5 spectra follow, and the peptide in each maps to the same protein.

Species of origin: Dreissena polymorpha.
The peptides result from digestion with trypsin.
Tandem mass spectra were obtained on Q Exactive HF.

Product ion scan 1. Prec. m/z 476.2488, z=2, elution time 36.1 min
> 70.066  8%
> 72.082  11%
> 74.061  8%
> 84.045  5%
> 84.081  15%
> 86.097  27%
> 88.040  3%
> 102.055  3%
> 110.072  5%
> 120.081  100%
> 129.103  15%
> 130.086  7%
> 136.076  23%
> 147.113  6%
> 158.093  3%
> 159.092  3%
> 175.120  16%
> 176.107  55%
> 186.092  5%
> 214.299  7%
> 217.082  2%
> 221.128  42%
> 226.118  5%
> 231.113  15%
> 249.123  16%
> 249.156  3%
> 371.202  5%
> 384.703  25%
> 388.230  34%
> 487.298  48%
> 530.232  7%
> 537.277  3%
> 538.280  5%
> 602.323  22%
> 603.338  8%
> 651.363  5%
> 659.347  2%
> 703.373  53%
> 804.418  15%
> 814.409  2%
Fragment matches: y1+ +R = 175.12, y4+ +GGV = 388.23, y5+ +V = 487.30, y6+ +D = 602.32, y7+ +T = 703.37, y8+ +T = 804.42, b2+ +FT = 249.12, y1-NH3+ = 158.09, y4-NH3+ = 371.20, b2-H2O+ = 231.11, a2+ = 221.13, int. TD = 217.08, immonium V = 72.08, immonium T = 74.06, immonium D = 88.04, immonium F = 120.08
Top hit: FTTDVGGVR
Est. probability: 99%
Not ruled out: none

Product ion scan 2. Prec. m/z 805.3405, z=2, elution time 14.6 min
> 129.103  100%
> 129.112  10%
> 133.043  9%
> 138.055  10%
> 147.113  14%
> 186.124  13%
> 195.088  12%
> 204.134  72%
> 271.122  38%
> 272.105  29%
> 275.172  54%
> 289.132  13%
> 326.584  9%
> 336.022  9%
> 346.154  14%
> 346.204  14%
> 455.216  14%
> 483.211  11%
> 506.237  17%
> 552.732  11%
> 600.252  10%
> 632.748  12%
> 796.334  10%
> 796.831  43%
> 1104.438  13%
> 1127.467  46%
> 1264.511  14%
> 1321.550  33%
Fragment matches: y1+ +K = 147.11, y2+ +G = 204.13, y3+ +A = 275.17, y4+ +A = 346.20, y5+ +C[Carbamidomethyl] = 506.24, y10+ = 1127.47, y11+ +H = 1264.51, y12+ +G = 1321.55, b2+ +C[Carbamidomethyl]K = 289.13, b3+ +G = 346.15, b4+ +H = 483.21, b9+ = 1104.44, b9++ = 552.73, b10++ +C[Carbamidomethyl] = 632.75, y1-H2O+ = 129.10, y2-H2O+ = 186.12, b2-H2O+ = 271.12, b2-NH3+ = 272.11, a1+ = 133.04, a4+ = 455.22, p-H2O++ = 796.33, p-NH3++ = 796.83, int. GH = 195.09
Top hit: C[Carbamidomethyl]KGHSEEFEC[Carbamidomethyl]AAGK
Est. probability: 99%
Not ruled out: none

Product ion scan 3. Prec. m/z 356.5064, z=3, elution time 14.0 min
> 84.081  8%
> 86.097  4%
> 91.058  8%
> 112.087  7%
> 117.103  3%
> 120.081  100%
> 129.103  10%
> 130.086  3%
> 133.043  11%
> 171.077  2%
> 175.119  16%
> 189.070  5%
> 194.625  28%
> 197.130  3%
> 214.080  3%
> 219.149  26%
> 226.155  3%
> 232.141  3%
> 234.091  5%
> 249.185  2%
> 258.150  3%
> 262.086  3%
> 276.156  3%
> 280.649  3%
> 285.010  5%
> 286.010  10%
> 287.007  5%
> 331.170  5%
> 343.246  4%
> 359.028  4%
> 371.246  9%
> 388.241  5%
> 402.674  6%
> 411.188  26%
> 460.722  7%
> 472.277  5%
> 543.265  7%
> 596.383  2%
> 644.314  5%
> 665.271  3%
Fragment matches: y1+ +R = 175.12, y3+ +GR = 388.24, y3++ = 194.63, y5++ +GD = 280.65, y6++ +T = 331.17, y7++ +C[Carbamidomethyl] = 411.19, y8++ +V = 460.72, y5-NH3+ = 543.27, y6-NH3+ = 644.31, y7-NH3++ = 402.67, a2+ = 219.15, int. C[Carbamidomethyl]T-CO = 234.09, int. C[Carbamidomethyl]T = 262.09, immonium R-NH3 = 112.09, immonium F = 120.08, immonium C(cam) = 133.04
Top hit: FVC[Carbamidomethyl]TGDGRR
Est. probability: 99%
Not ruled out: none

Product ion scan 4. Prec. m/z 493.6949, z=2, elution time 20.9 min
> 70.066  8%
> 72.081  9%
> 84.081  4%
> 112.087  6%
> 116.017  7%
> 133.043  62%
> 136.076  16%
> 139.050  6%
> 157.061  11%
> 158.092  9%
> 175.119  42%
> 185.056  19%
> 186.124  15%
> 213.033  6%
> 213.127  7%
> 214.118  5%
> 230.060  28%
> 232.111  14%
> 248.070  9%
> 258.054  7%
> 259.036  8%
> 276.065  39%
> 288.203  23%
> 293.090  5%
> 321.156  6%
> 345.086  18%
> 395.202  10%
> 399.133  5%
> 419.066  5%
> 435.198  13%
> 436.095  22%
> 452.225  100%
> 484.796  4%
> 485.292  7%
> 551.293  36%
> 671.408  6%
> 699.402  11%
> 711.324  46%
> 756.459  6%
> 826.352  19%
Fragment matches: y1+ +R = 175.12, y3+ +GY = 395.20, y4+ +G = 452.23, y5+ +V = 551.29, y6+ +C[Carbamidomethyl] = 711.32, y7+ +D = 826.35, b2+ +C[Carbamidomethyl]D = 276.07, b3+ +C[Carbamidomethyl] = 436.10, y1-NH3+ = 158.09, y2-NH3+ = 321.16, y4-NH3+ = 435.20, b2-H2O+ = 258.05, a1+ = 133.04, a2+ = 248.07, int. VGG = 214.12, immonium V = 72.08, immonium R-NH3 = 112.09, immonium Y = 136.08
Top hit: C[Carbamidomethyl]DC[Carbamidomethyl]VGGYR
Est. probability: 99%
Not ruled out: none

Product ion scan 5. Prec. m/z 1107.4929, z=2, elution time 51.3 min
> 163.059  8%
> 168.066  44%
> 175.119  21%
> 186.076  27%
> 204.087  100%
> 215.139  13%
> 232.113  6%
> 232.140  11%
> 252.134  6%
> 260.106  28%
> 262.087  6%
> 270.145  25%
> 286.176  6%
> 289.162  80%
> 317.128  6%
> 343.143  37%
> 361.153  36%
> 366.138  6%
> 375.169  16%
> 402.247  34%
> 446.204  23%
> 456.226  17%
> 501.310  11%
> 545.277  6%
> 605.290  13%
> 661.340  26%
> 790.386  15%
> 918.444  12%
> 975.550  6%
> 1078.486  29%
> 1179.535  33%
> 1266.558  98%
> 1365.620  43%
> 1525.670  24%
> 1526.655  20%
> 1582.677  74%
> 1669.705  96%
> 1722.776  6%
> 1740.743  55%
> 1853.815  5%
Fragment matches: y1+ +R = 175.12, y2+ +G = 232.14, y3+ +G = 289.16, y4+ +I = 402.25, y5+ +V = 501.31, y6+ +C[Carbamidomethyl] = 661.34, y7+ +E = 790.39, y8+ +Q = 918.44, y9+ +C[Carbamidomethyl] = 1078.49, y10+ +T = 1179.54, y11+ +S = 1266.56, y12+ +V = 1365.62, y13+ +C[Carbamidomethyl] = 1525.67, y14+ +G = 1582.68, y15+ +S = 1669.71, y16+ +A = 1740.74, y17+ +L = 1853.82, b2+ +VC[Carbamidomethyl] = 260.11, b3+ +T = 361.15, b5+ +LA = 545.28, b3-H2O+ = 343.14, b4-H2O+ = 456.23, a2+ = 232.11, int. TL = 215.14, int. C[Carbamidomethyl]T = 262.09, int. TLA = 286.18, int. GC[Carbamidomethyl]V = 317.13, int. C[Carbamidomethyl]TL = 375.17, int. C[Carbamidomethyl]TLA = 446.20
Top hit: VC[Carbamidomethyl]TLASGC[Carbamidomethyl]VSTC[Carbamidomethyl]QEC[Carbamidomethyl]VIGGR
Est. probability: 99%
Not ruled out: none

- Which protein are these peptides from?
  Uncharacterized protein (DPMN_031324, A0A9D4RH80).